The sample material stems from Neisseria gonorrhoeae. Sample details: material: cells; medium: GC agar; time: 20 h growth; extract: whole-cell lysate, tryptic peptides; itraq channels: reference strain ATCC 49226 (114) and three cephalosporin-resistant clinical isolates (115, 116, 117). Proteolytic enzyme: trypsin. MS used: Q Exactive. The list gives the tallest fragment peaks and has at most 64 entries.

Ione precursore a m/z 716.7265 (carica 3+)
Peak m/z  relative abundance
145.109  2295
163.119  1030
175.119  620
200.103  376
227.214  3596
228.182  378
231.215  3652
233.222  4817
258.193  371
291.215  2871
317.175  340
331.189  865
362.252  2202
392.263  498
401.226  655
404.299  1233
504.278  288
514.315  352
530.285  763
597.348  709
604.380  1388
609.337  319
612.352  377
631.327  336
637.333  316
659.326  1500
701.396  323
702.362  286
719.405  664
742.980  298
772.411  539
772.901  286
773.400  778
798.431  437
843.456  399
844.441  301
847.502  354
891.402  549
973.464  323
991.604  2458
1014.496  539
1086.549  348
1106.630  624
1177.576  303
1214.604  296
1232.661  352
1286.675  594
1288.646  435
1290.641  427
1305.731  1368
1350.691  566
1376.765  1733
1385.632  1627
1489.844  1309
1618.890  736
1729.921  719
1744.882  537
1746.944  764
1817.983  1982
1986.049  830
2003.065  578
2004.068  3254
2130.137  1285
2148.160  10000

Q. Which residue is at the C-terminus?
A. Lysine (K)

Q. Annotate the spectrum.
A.
y1	291.215
y2	404.299
y4	604.380
y5	719.405
y6	991.604
y7	1106.630
y9	1305.731
y10	1376.765
y11	1489.844
y12	1618.890
y13	1746.944
y14	1817.983
b1	331.189
b3	530.285
b4	659.326
b5	772.411
b6	843.456
b11 2+	772.901
b13	1744.882
y5-H2O	701.396
y8-NH3 2+	609.337
y13-NH3	1729.921
prec	2148.160
cleaved tag	145.109

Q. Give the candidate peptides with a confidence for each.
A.
  [+144.1021]-WAQELAAQDK[+144.1021]DAELK[+144.1021]	very strong

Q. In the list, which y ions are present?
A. y1, y2, y4, y5, y6, y7, y9, y10, y11, y12, y13 and y14.

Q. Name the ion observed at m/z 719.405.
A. m/z 719.405 corresponds to y5, i.e. the last 5 residues (DAELK), charge 1+.